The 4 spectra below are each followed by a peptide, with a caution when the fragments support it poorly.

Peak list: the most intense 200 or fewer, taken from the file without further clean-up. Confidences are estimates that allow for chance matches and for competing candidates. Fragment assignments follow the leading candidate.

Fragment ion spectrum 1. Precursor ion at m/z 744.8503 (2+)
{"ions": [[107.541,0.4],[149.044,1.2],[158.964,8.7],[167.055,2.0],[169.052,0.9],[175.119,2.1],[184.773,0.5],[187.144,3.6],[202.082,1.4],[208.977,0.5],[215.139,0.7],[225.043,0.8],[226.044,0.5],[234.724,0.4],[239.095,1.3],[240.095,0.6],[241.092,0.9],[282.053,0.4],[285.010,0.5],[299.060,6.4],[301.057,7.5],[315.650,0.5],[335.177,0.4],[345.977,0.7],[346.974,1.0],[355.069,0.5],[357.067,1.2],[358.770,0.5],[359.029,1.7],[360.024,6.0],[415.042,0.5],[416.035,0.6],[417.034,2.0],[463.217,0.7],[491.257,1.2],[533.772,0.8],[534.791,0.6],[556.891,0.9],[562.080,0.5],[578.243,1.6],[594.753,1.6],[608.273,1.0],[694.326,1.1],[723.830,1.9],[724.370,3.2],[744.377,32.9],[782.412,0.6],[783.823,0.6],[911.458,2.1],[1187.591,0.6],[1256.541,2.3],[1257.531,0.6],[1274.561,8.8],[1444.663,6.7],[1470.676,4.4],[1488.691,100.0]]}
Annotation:
| m/z | ion |
|---|---|
| 175.12 | y1 |
| 187.14 | a2 |
| 215.14 | b2 |
| 463.22 | b4 |
| 491.26 | y5 |
| 578.24 | b5 |
| 694.33 | y12^2 |
| 782.41 | y7 |
| 911.46 | y8 |
| 1256.54 | y11-H2O |
| 1274.56 | y11 |
| 1488.69 | prec |
Matches:
1. TIPEDEYKAGTSR, carrying a sodium ion in place of a proton (+21.982 Da) at an undetermined site (tentative)

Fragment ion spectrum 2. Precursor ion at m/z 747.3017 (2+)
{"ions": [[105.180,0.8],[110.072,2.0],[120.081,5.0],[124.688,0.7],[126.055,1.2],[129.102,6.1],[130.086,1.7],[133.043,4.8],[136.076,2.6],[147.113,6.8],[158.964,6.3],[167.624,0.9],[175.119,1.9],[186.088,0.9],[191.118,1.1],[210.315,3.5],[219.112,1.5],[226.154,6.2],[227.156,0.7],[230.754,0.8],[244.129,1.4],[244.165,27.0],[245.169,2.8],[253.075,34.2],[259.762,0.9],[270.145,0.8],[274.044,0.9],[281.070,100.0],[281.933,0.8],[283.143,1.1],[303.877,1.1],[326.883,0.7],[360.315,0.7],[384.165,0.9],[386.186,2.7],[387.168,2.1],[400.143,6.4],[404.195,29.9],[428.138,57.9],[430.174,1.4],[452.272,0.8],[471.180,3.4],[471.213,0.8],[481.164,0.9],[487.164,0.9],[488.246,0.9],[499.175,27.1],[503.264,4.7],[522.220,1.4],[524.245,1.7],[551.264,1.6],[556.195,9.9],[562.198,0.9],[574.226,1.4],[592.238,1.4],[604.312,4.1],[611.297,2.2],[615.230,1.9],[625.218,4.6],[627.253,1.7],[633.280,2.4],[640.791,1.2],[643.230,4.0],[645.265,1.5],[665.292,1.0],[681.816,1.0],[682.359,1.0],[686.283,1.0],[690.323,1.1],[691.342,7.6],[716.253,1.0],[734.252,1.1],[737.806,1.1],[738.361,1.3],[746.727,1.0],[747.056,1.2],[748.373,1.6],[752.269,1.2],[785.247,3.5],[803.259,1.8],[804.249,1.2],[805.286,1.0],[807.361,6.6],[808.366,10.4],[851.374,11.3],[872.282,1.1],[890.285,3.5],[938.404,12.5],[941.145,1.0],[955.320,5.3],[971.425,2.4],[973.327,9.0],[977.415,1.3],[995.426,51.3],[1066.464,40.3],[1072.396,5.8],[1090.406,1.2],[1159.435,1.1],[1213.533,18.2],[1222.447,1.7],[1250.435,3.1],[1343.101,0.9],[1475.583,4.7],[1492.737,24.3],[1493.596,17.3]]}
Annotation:
| m/z | ion |
|---|---|
| 110.07 | immonium H |
| 120.08 | immonium F |
| 129.10 | y1-H2O |
| 130.09 | y1-NH3 |
| 133.04 | immonium C(cam) |
| 147.11 | y1 |
| 191.12 | FA-CO internal |
| 219.11 | FA internal |
| 226.15 | y2-H2O |
| 227.16 | y2-H2O+i |
| 244.17 | y2 |
| 245.17 | y2+i |
| 253.08 | a2 |
| 281.07 | b2 |
| 386.19 | y3-H2O |
| 387.17 | y3-NH3 |
| 400.14 | a3 |
| 404.20 | y3 |
| 428.14 | b3 |
| 471.18 | a4 |
| 481.16 | b4-H2O |
| 487.16 | b9-H2O^2 |
| 499.18 | b4 |
| 503.26 | y4 |
| 556.20 | b5 |
| 604.31 | y5 |
| 615.23 | a6 |
| 625.22 | b6-H2O |
| 643.23 | b6 |
| 691.34 | y6 |
| 785.25 | b7-H2O |
| 803.26 | b7 |
| 851.37 | y7 |
| 872.28 | b8-H2O |
| 890.29 | b8 |
| 938.40 | y8 |
| 973.33 | b9-H2O |
| 977.42 | y9-H2O |
| 995.43 | y9 |
| 1066.46 | y10 |
| 1072.40 | b10-H2O |
| 1090.41 | b10 |
| 1213.53 | y11 |
| 1222.45 | a11 |
| 1250.44 | b11 |
| 1493.60 | prec |
Matches:
1. C(pyrocam)HFAGSC(cam)STVC(cam)PK (leaning)

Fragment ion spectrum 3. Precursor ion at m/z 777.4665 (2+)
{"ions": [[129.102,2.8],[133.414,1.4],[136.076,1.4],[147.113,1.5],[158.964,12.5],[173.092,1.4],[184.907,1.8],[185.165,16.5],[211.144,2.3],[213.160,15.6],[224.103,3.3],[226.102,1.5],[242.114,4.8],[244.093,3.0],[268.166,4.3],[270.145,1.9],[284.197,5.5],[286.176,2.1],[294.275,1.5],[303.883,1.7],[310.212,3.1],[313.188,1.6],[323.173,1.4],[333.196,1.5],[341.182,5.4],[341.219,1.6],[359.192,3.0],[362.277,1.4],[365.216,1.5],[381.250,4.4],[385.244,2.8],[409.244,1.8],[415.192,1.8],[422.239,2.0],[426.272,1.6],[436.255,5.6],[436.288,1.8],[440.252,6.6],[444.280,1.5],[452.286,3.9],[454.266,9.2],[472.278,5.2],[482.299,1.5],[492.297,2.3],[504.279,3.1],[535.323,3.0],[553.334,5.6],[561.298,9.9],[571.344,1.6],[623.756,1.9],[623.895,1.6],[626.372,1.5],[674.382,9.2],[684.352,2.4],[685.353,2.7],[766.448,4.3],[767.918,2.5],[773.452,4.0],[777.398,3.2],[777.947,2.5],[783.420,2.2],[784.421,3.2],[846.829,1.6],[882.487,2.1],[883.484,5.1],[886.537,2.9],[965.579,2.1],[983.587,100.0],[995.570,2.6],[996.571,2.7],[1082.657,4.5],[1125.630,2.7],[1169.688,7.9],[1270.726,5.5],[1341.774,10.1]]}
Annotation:
| m/z | ion |
|---|---|
| 129.10 | y1-H2O |
| 147.11 | y1 |
| 173.09 | AT internal |
| 185.17 | a2 |
| 211.14 | PL internal |
| 213.16 | b2 |
| 268.17 | IAT-H2O internal |
| 284.20 | b3 |
| 286.18 | IAT internal |
| 310.21 | VPL internal |
| 359.19 | ATSV internal |
| 385.24 | b4 |
| 444.28 | a5 |
| 454.27 | b5-H2O |
| 472.28 | b5 |
| 492.30 | y10^2 |
| 504.28 | y5 |
| 553.33 | b6-H2O |
| 561.30 | y6 |
| 571.34 | b6 |
| 674.38 | y7 |
| 773.45 | y8 |
| 886.54 | y9 |
| 965.58 | y10-H2O |
| 983.59 | y10 |
| 1082.66 | y11 |
| 1169.69 | y12 |
| 1270.73 | y13 |
| 1341.77 | y14 |
Matches:
1. VIATSVPLVLGSQAAK (confident)
Elemental formula: C70H124N18O21
Precursor mass error: -0.3 ppm
Organism: Nitrososphaera viennensis

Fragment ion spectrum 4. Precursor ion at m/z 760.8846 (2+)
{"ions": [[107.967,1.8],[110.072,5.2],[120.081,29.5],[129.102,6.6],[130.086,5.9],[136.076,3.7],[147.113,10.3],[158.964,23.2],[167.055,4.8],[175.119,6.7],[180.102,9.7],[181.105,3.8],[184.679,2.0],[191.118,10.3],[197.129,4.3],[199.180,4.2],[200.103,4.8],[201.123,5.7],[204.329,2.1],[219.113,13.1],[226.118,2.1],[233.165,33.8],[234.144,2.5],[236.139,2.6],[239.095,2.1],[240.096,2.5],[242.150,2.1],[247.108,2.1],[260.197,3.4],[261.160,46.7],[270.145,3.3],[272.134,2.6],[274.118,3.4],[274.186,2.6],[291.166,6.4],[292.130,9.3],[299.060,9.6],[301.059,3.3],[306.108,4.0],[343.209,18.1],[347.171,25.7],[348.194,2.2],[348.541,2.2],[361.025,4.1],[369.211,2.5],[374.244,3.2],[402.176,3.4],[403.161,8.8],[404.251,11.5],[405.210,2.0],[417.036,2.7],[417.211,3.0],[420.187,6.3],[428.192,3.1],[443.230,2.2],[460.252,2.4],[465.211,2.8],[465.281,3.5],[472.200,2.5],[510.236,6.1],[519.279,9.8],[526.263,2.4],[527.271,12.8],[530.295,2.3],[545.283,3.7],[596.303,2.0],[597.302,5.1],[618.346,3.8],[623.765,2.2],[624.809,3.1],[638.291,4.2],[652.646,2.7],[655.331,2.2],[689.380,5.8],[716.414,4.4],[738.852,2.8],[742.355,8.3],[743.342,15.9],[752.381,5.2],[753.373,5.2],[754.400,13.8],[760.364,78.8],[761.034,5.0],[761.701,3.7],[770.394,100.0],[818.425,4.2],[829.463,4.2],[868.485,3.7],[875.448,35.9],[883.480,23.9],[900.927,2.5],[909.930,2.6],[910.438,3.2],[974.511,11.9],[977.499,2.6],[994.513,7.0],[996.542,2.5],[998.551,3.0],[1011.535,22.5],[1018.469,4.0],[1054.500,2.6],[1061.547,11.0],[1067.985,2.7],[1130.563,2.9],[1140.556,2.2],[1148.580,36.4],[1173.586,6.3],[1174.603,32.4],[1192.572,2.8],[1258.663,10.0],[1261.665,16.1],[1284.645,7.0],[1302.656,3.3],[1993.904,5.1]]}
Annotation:
| m/z | ion |
|---|---|
| 120.08 | immonium F |
| 136.08 | immonium Y |
| 175.12 | y1 |
| 191.12 | a2 |
| 219.11 | b2 |
| 343.21 | y3 |
| 347.17 | b3 |
| 405.21 | YQI internal |
| 420.19 | QYQ internal |
| 428.19 | PQW(ox) internal |
| 510.24 | b4 |
| 527.27 | y4-H2O |
| 545.28 | y4 |
| 638.29 | b5 |
| 752.38 | prec-NH3^2 |
| 753.37 | y6-NH3 |
| 770.39 | y6 |
| 883.48 | y7 |
| 994.51 | y8-NH3 |
| 1011.54 | y8 |
| 1174.60 | y9 |
| 1302.66 | y10 |
Matches:
1. FAQYQIPQW(ox)PAR (leaning)

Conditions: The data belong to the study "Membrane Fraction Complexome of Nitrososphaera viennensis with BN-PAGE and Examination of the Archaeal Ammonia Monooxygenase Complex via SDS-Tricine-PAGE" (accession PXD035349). The sample under study is from Nitrososphaera viennensis EN76. The study characterises the membrane protein complexes of the ammonia-oxidizing archaeon Nitrososphaera viennensis to determine the subunit composition of the ammonia monooxygenase (AMO) complex. Membrane proteins from bioreactor-grown cells were separated by blue native PAGE, and gel bands were analysed by proteomics. The main AMO band was further resolved by SDS-Tricine-PAGE, and an AmoC band was digested with trypsin, chymotrypsin or GluC to distinguish AmoC homologs. The sample: strain: EN76; material: membrane fraction; medium: freshwater medium with ammonium chloride and pyruvate; setting: continuous bioreactor culture; extract: n-dodecyl-beta-D-maltoside solubilised membrane proteins, gel bands. Digestion enzyme: trypsin. The instrument used was Q Exactive HF. Fragment m/z values are singly charged equivalents where a charge could be assigned, and as recorded otherwise.